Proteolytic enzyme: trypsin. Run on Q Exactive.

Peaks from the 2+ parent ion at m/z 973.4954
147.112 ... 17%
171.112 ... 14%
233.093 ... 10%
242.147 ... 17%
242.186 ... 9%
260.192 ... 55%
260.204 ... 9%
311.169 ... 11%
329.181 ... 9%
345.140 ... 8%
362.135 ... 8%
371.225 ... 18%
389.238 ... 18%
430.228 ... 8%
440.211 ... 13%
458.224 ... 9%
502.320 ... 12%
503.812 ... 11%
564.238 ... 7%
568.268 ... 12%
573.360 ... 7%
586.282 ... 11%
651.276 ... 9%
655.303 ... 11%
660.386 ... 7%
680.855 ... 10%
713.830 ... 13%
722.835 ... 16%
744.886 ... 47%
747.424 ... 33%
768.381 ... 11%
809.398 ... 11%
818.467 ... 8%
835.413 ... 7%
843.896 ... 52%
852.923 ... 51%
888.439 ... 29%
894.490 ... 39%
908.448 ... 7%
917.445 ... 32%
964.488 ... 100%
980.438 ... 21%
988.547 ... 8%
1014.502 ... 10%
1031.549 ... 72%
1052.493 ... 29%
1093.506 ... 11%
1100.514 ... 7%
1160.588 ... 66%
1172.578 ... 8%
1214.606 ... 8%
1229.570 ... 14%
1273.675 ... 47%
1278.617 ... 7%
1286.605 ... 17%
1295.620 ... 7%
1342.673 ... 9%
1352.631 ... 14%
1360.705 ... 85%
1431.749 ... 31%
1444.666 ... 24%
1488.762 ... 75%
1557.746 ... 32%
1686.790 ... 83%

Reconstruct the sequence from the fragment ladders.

From precursor m/z 973.4954 and charge 2+, the neutral mass comes to 1944.976 Da.

y series, read from the C-terminus, beginning at water plus a proton (19.018):
y1 147.112: +128.094 = K
y2 260.192: +113.080 = L/I
y3 389.238: +129.046 = E
y4 502.320: +113.082 = L/I
y5 573.360: +71.040 = A
y6 660.386: +87.026 = S
y7 747.424: +87.038 = S
y8 894.490: +147.066 = F
y9 1031.549: +137.059 = H
y10 1160.588: +129.039 = E
y11 1273.675: +113.087 = L/I
y12 1360.705: +87.030 = S
y13 1431.749: +71.044 = A
y14 1488.762: +57.013 = G
What is left from the last y ion to MH+: 457.22 = a stretch of undetermined residues

b series (read from the N-terminus; start 1.007, a proton):
b2 171.112: +170.105 = a gap that could be A + V, or G + L/I
b3 242.147: +71.035 = A
b4 329.181: +87.034 = S
b5 458.224: +129.043 = E
b(n) 586.282: +128.058 = a gap that could be Q, or A + G
b(n) 1052.493: +466.211 = a stretch of undetermined residues
b(n) 1286.605: +234.112 = a gap that could be A + Y, or F + S, or H + P
b(n) 1444.666: +158.061 = a gap that could be A + S, or G + T
b(n) 1557.746: +113.080 = L/I
b(n) 1686.790: +129.044 = E
Whole peptide (MH+, less water) minus the last b ion: 241.18 = a gap that could be K + L/I

Sequence with mass gaps: <170.105>ASEGASLEHFSSALELK. Any L could be I.

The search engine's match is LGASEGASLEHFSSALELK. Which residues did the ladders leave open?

170.105: LG, 170.106 by calculation
Whole peptide: calculated 1944.979 Da, measured 1944.976.

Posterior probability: 99%
Marked peaks:
mz,ion
147.112,y1+
171.112,b2+
242.147,b3+
242.186,y2-H2O+
260.192,y2+
311.169,b4-H2O+
329.181,b4+
345.140,GASE internal
371.225,y3-H2O+
389.238,y3+
430.228,a5+
440.211,b5-H2O+
458.224,b5+
502.320,y4+
568.268,b7-H2O+
573.360,y5+
586.282,b7+
655.303,b8-H2O+
660.386,y6+
680.855,y12++
713.830,b15-H2O++
722.835,b15++
744.886,y14++
747.424,y7+
768.381,b9-H2O+
809.398,y15++
843.896,b17++
852.923,y16++
888.439,y17++
894.490,y8+
964.488,p-H2O++
1031.549,y9+
1052.493,b11+
1160.588,y10+
1273.675,y11+
1286.605,b13+
1360.705,y12+
1431.749,y13+
1444.666,b15+
1488.762,y14+
1557.746,b16+
1686.790,b17+